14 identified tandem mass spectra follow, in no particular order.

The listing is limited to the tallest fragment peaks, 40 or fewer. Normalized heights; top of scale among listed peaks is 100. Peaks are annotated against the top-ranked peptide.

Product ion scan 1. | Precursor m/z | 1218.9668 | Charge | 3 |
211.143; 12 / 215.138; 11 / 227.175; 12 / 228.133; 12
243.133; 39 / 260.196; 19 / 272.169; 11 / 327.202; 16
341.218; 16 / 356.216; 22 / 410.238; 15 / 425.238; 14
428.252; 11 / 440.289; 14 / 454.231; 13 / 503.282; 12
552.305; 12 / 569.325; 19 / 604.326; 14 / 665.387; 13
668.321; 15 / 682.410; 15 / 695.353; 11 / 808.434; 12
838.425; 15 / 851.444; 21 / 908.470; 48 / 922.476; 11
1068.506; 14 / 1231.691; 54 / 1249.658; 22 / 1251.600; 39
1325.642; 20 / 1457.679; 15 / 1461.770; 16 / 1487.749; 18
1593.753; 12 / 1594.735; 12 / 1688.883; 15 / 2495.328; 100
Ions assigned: {"y2+ +LK": 260.196, "y5+ +GAD": 503.282, "y6+ +T": 604.326, "y8+ +SF": 838.425, "y10+ +TE": 1068.506, "y13+ +ASV": 1325.642, "y15+ +HM": 1593.753, "y24++": 1251.600, "b2+ +LE": 243.133, "b3+ +I": 356.216, "b6+ +LNV": 682.410, "y4-H2O+": 428.252, "b6-NH3+": 665.387, "a2+": 215.138, "internal LNV": 327.202, "internal ILN": 341.218, "internal PLAGD": 454.231}
Possible peptides:
1) LEILNVLSASLPLAGDVDLQHMASVTESFTGADLK [90%]
Elemental formula: C161H264N40O54S; Error: -2.1 ppm

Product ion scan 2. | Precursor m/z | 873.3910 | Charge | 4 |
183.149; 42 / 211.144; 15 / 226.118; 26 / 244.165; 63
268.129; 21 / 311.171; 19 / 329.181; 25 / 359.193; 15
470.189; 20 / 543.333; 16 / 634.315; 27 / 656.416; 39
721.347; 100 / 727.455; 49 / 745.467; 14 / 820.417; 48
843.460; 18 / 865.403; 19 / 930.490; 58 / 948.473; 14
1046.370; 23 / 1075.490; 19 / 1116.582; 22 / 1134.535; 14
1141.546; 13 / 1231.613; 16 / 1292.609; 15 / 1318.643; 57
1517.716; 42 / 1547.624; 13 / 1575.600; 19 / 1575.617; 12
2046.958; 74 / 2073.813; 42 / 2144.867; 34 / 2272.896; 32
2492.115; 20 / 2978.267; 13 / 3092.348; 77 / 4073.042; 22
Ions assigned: {"y6+": 634.315, "y7+ +S": 721.347, "y8+ +V": 820.417, "y9+ +Q": 948.473, "y11+ +DA": 1134.535, "y13+ +SA": 1292.609, "y15+ +PQ": 1517.716, "y20+": 2046.958, "y24+": 2492.115, "y29+": 3092.348, "y28-NH3+": 2978.267, "b3-H2O+": 268.129, "internal PQED": 470.189}
Possible peptides:
1) STPLPQEDMSENDPTHGHPQSADAQVSSSEGVR [90%]
Elemental formula: C141H220N44O58S; Error: +0.3 ppm

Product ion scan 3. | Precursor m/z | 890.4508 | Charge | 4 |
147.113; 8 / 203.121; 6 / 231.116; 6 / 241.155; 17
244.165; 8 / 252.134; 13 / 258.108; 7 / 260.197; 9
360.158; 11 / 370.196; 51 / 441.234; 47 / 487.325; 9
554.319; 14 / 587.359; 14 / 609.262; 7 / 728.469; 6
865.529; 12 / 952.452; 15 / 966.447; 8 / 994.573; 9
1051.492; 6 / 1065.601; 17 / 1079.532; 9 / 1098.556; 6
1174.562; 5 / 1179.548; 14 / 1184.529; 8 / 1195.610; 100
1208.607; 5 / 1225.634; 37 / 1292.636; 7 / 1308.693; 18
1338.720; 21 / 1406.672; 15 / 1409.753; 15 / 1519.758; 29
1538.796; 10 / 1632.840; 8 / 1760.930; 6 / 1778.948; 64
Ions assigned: {"y1+ +K": 147.113, "y2+ +P": 244.165, "y5+ +PVF": 587.359, "y10+": 1098.556, "y11+ +P": 1195.610, "y12+ +I": 1308.693, "b2+ +VM": 231.116, "b3+ +E": 360.158, "b10+": 1184.529, "a2+": 203.121, "internal GAE": 258.108, "internal PSGTEH": 609.262}
Possible peptides:
1) VMEVTFQGEYPATLVSQGAEIIPSGTEHPVFPK [90%]
Elemental formula: C162H248N38O50S; Error: -0.3 ppm

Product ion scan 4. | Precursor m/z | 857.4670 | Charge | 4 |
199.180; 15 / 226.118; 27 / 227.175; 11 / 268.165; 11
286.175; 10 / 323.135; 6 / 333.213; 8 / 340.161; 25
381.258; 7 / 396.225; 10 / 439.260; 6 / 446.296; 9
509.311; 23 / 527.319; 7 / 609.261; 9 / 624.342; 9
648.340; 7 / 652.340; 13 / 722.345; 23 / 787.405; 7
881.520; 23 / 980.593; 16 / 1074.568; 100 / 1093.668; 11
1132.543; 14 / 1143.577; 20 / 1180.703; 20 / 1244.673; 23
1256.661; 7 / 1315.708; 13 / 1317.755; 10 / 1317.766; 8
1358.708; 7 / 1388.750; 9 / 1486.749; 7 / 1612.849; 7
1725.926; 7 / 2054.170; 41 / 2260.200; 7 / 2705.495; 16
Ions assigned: {"y3+ +SVK": 333.213, "y4+ +L": 446.296, "y8+": 881.520, "y9+ +V": 980.593, "y10+ +L": 1093.668, "y11+ +S": 1180.703, "y12+ +H": 1317.766, "y19+": 2054.170, "y26+": 2705.495, "b6+": 609.261, "b7+ +L": 722.345, "internal PQN": 340.161}
Possible peptides:
1) (-17.03)-QASPQNLGSSGLLHPQTSPLLHSLVGQHILSVK [90%]
Elemental formula: C152H248N44O46; Error: -0.9 ppm

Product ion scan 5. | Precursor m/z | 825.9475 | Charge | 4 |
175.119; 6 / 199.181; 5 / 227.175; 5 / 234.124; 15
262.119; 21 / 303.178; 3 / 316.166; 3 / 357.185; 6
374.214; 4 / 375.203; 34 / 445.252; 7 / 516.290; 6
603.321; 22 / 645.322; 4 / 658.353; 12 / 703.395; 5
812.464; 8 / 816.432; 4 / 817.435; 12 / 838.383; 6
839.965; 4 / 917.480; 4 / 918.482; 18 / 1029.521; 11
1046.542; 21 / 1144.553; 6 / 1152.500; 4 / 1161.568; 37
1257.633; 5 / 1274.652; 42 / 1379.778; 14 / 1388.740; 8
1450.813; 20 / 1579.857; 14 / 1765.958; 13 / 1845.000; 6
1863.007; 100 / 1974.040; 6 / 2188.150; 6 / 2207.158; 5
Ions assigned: {"y1+ +R": 175.119, "y13+": 1379.778, "y14+ +A": 1450.813, "y15+ +E": 1579.857, "y16++ +V": 839.965, "y17+ +S": 1765.958, "y18+ +P": 1863.007, "b2+ +IL": 227.175, "y18-H2O+": 1845.000, "y19-NH3+": 1974.040, "y22-H2O+": 2188.150, "a2+": 199.181}
Possible peptides:
1) ILAAQAQLSAQGGTQPSVEAPAAPRPTATQLTR [90%]
Elemental formula: C141H238N44O47; Error: +0.7 ppm

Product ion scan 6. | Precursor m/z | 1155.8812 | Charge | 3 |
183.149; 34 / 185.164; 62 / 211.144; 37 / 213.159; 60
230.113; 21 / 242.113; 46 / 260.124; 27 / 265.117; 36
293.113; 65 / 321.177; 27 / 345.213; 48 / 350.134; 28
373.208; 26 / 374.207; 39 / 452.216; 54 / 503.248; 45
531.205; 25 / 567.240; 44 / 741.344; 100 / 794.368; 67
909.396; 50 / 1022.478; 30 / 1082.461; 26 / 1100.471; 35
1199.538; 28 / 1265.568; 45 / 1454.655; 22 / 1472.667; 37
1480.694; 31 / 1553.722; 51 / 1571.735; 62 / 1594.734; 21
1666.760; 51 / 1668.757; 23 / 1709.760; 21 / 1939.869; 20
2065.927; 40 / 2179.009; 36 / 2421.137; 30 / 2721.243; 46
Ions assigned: {"y3+ +SSK": 321.177, "y4+ +M": 452.216, "y5+ +D": 567.240, "y7+ +NL": 794.368, "y8+ +D": 909.396, "y9+ +I": 1022.478, "y11+ +NE": 1265.568, "y13+ +SK": 1480.694, "y15+ +GE": 1666.760, "y19+": 2065.927, "y20+ +L": 2179.009, "y22+ +IE": 2421.137, "y25+ +GNE": 2721.243, "b2+ +LV": 213.159, "a2+": 185.164, "internal TQ": 230.113}
Possible peptides:
1) LVMTQTAGNEIELGNEVGESKNEIDNLDMSSK [90%]
Elemental formula: C142H237N39O57S2; Error: -2.0 ppm

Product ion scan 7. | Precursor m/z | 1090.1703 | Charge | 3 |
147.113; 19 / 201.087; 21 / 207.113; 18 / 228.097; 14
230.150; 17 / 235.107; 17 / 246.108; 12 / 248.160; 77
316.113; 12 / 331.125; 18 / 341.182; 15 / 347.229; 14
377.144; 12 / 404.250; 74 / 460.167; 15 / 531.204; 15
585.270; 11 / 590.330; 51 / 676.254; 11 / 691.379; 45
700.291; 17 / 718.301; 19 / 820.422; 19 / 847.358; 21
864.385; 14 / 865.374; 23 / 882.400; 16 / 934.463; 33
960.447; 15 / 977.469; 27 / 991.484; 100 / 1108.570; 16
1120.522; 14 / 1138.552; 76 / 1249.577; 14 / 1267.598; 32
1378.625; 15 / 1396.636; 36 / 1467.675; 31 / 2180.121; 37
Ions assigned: {"y1+ +K": 147.113, "y2+ +T": 248.160, "y3+ +V": 347.229, "y4+ +G": 404.250, "y5+ +W": 590.330, "y6+ +T": 691.379, "y7+ +E": 820.422, "y8+ +N": 934.463, "y9+ +G": 991.484, "y10+ +F": 1138.552, "y11+ +E": 1267.598, "y12+ +E": 1396.636, "y13+ +A": 1467.675, "b3+ +SGT": 246.108, "b8+": 882.400, "b10+ +LI": 1108.570, "y2-H2O+": 230.150, "y11-H2O+": 1249.577, "y12-H2O+": 1378.625, "b3-H2O+": 228.097, "b4-H2O+": 341.182, "b7-NH3+": 718.301, "b8-H2O+": 864.385, "b8-NH3+": 865.374, "b9-H2O+": 977.469, "internal EA": 201.087, "internal AY-CO": 207.113, "internal AY": 235.107, "internal DEA": 316.113, "internal TND": 331.125, "internal FDN": 377.144, "internal TNDE": 460.167}
Possible peptides:
1) SGTIFDNFLITNDEAYAEEFGNETWGVTK [99%]
Elemental formula: C147H210N34O51; Error: +0.2 ppm

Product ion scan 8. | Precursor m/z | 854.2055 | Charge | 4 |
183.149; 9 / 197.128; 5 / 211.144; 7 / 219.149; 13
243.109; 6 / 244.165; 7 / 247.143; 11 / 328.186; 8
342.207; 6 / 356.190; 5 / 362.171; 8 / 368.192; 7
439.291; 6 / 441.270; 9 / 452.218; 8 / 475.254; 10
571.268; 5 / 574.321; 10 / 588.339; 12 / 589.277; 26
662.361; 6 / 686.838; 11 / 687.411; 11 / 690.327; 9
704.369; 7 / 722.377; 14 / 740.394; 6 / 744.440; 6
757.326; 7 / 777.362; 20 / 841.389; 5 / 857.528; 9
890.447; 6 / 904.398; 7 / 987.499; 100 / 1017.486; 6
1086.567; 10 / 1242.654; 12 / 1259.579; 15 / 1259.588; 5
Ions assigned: {"y5+": 589.277, "y6+ +T": 690.327, "y7+ +S": 777.362, "y8+ +L": 890.447, "y9+ +P": 987.499, "y10+ +V": 1086.567, "y12+ +GV": 1242.654, "b2+ +VF": 247.143, "b5+ +VDL": 574.321, "b6+ +L": 687.411, "y5-H2O+": 571.268, "a2+": 219.149, "internal LP-CO": 183.149, "internal VP": 197.128, "internal LP": 211.144, "internal NQ": 243.109, "internal VDL": 328.186, "internal INQ": 356.190, "internal FVD": 362.171, "internal PAAQ": 368.192, "internal VDLL": 441.270, "internal FVDL": 475.254}
Possible peptides:
1) VFVDLLPAAQC(+57.02)TQFINQLLGVVPLSTPTEDK [90%]
Elemental formula: C155H249N37O47S; Error: -0.7 ppm

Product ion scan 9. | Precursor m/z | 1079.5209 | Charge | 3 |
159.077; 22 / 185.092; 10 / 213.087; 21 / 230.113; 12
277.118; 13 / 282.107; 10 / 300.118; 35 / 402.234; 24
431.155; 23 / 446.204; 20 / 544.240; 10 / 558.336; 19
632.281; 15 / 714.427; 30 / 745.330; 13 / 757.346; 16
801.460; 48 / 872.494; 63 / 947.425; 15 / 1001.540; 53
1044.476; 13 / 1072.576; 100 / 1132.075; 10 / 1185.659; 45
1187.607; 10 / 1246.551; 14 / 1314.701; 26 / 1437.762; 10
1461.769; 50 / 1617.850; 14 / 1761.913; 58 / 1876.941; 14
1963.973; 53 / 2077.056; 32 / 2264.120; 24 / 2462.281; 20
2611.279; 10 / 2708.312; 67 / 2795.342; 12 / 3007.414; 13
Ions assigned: {"y4+": 402.234, "y5+ +R": 558.336, "y7+ +GV": 714.427, "y8+ +S": 801.460, "y9+ +A": 872.494, "y10+ +E": 1001.540, "y11+ +A": 1072.576, "y12+ +I": 1185.659, "y13+ +E": 1314.701, "y14+ +F": 1461.769, "y16+ +GV": 1617.850, "y18+ +GS": 1761.913, "y19+ +D": 1876.941, "y20+ +S": 1963.973, "y21+ +L": 2077.056, "y22++ +W": 1132.075, "y25+ +GYQ": 2611.279, "y26+ +P": 2708.312, "y27+ +S": 2795.342, "b2+ +SA": 159.077, "b3+ +A": 230.113, "internal SP": 185.092, "internal PD": 213.087, "internal FE": 277.118, "internal PDS-H2O": 282.107, "internal PDS": 300.118, "internal PGYQ": 446.204, "internal PGYQW": 632.281}
Possible peptides:
1) SAAPDSPGYQWLSDGSGVFEIAEASGVRPGTK [99%]
Elemental formula: C142H214N38O49; Error: -0.4 ppm

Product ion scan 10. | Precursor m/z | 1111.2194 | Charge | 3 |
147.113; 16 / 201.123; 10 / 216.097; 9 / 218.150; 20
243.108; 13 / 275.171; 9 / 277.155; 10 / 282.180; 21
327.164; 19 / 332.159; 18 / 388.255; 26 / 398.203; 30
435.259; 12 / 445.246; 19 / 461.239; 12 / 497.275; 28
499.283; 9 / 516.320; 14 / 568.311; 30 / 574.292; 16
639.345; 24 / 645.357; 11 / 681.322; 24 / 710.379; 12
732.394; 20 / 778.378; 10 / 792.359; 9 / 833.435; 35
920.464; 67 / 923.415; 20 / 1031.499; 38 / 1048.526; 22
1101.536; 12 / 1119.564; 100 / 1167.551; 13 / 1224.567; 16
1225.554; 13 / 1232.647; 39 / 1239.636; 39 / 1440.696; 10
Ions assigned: {"y1+ +K": 147.113, "y2+ +A": 218.150, "y4+ +GL": 388.255, "y6+ +EQ": 645.357, "y7+ +S": 732.394, "y8+ +T": 833.435, "y9+ +S": 920.464, "y10+ +Q": 1048.526, "y11+ +A": 1119.564, "y12+ +L": 1232.647, "b2+ +LS": 201.123, "y5-NH3+": 499.283, "y10-NH3+": 1031.499, "b3-H2O+": 282.180, "b4-H2O+": 445.246, "internal NT": 216.097, "internal NQ": 243.108, "internal YL": 277.155}
Possible peptides:
1) LSVYLEGFQEDLNTTFNQLAQSTSEQGLAK [90%]
Elemental formula: C146H227N37O52; Error: +3.2 ppm

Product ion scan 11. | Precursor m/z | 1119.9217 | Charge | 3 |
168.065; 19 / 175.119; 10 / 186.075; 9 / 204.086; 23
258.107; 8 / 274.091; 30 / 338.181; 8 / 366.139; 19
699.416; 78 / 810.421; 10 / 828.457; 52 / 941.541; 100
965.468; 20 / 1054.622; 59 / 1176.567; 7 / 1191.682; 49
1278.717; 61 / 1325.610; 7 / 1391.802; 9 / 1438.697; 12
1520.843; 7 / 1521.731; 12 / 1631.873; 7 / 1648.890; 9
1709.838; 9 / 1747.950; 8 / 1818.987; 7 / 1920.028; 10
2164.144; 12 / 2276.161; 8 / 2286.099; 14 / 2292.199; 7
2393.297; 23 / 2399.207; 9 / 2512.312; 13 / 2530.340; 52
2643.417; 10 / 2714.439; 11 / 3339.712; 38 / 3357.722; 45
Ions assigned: {"y1+ +R": 175.119, "y7+": 699.416, "y8+ +E": 828.457, "y9+ +I": 941.541, "y10+ +L": 1054.622, "y11+ +H": 1191.682, "y12+ +S": 1278.717, "y13+ +I": 1391.802, "y14+ +E": 1520.843, "y15+ +Q": 1648.890, "y16+ +V": 1747.950, "y17+ +A": 1818.987, "y18+ +T": 1920.028, "y20+ +ML": 2164.144, "y21+ +Q": 2292.199, "y22+ +T": 2393.297, "y24+ +LH": 2643.417, "y25+ +A": 2714.439, "b9+": 965.468, "b12+ +TQM": 1325.610, "b13+ +L": 1438.697, "b16+ +TAV": 1709.838, "y15-NH3+": 1631.873, "b11-H2O+": 1176.567, "b14-H2O+": 1521.731, "b21-H2O+": 2286.099, "b22-H2O+": 2399.207, "b23-H2O+": 2512.312, "prec+": 3357.722, "internal QE": 258.107, "internal ISH": 338.181}
Possible peptides:
1) EGISQEALHTQMLTAVQEISHLIEPLATAAR [99%]
Elemental formula: C145H241N41O48S; Error: +1.0 ppm

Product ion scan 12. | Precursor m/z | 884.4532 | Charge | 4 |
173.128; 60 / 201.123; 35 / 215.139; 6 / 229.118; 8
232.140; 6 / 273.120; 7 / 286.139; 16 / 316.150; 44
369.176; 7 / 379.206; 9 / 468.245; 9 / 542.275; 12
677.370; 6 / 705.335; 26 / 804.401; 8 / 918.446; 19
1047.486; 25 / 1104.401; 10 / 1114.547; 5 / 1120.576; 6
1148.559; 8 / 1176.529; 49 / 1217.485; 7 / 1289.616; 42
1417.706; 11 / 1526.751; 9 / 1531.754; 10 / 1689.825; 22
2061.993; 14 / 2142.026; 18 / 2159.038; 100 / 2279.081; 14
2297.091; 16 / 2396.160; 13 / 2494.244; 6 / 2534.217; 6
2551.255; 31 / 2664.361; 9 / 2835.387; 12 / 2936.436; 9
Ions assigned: {"y2+ +GR": 232.140, "y3+ +F": 379.206, "y4+ +Y": 542.275, "y5+ +Y": 705.335, "y6+ +V": 804.401, "y7+ +N": 918.446, "y8+ +E": 1047.486, "y9+ +E": 1176.529, "y10+ +L": 1289.616, "y11+ +K": 1417.706, "y12+ +N": 1531.754, "y14+ +SA": 1689.825, "y18+": 2061.993, "y19+ +P": 2159.038, "y20++ +H": 1148.559, "y22+ +VV": 2494.244, "y23+ +G": 2551.255, "y24+ +L": 2664.361, "y26+ +GN": 2835.387, "y27+ +T": 2936.436, "b2+ +TV": 201.123, "b3+ +D": 316.150, "y19-NH3+": 2142.026, "y20-NH3+": 2279.081, "y23-NH3+": 2534.217, "b5-H2O+": 468.245, "a2+": 173.128, "internal LT": 215.139, "internal DL": 229.118, "internal TGN": 273.120, "internal DLG": 286.139}
Possible peptides:
1) TVDLGLTGNLGVVHPSLGDSANKLEENVYYFGR [99%]
Elemental formula: C157H244N42O51; Error: +1.3 ppm

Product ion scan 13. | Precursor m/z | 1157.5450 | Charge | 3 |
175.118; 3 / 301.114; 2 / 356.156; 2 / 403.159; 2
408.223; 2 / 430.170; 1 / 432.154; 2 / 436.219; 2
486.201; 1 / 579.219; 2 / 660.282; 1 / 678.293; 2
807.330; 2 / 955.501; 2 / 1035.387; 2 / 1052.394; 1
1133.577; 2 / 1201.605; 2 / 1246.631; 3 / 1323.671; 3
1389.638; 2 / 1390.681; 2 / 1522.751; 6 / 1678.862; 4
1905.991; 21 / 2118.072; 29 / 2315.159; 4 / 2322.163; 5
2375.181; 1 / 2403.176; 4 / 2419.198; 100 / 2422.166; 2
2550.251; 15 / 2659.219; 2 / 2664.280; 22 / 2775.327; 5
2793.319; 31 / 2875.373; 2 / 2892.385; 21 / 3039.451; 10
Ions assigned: {"y1+ +R": 175.118, "y15+": 1522.751, "y16+ +R": 1678.862, "y18+ +NI": 1905.991, "y20+ +PD": 2118.072, "y22+ +GF": 2322.163, "y23+ +P": 2419.198, "y24+ +M": 2550.251, "y25+ +N": 2664.280, "y26+ +E": 2793.319, "y27+ +V": 2892.385, "y28+ +F": 3039.451, "b4+": 301.114, "b5+ +M": 432.154, "b6+ +F": 579.219, "b7+ +V": 678.293, "b8+ +E": 807.330, "y23-NH3++": 1201.605, "y26-H2O+": 2775.327, "y27-NH3+": 2875.373, "b7-H2O+": 660.282, "b10-NH3+": 1035.387}
Possible peptides:
1) GGADMFVENMPGFPDNIRPSSSGGYWVAAATIR [90%]
Elemental formula: C153H228N42O47S2; Error: -1.5 ppm

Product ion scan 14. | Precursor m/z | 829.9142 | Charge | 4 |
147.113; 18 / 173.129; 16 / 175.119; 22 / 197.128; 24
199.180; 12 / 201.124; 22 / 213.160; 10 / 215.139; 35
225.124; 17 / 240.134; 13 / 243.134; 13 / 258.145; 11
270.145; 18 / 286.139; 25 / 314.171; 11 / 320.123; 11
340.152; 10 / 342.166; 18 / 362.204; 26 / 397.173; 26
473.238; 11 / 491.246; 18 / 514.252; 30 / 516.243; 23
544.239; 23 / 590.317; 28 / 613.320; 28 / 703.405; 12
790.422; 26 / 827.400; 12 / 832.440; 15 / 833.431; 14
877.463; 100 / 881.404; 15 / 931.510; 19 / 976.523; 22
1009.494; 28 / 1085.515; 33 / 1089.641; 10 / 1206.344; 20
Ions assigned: {"y1+ +K": 147.113, "y3+ +SQ": 362.204, "y4+ +E": 491.246, "y5+ +V": 590.317, "y6+ +L": 703.405, "y8+ +SS": 877.463, "y9+ +V": 976.523, "b2+ +EI": 243.134, "y2-NH3+": 258.145, "y4-H2O+": 473.238, "b2-H2O+": 225.124, "b3-H2O+": 340.152, "b4-H2O+": 397.173, "b5-H2O+": 544.239, "a2+": 215.139, "internal LS-CO": 173.129, "internal LS": 201.124, "internal LV": 213.160, "internal IDG": 286.139, "internal DGF": 320.123}
Possible peptides:
1) EIDGFLSILC(+57.02)NNLHELQENTVSSLVESQK [90%]
Elemental formula: C142H230N38O51S; Error: -0.5 ppm

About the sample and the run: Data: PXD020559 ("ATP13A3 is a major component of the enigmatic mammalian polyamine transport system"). Organism: Cricetulus griseus. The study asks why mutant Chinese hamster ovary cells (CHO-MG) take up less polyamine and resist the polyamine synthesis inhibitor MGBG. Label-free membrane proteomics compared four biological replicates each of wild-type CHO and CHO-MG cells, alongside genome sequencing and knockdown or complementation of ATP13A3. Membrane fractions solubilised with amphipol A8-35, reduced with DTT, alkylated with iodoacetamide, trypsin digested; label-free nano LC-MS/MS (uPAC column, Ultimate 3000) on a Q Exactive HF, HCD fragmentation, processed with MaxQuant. Digestion enzyme: trypsin. Acquired on Q Exactive HF. The software merged each recognised isotope cluster into one peak at charge 1.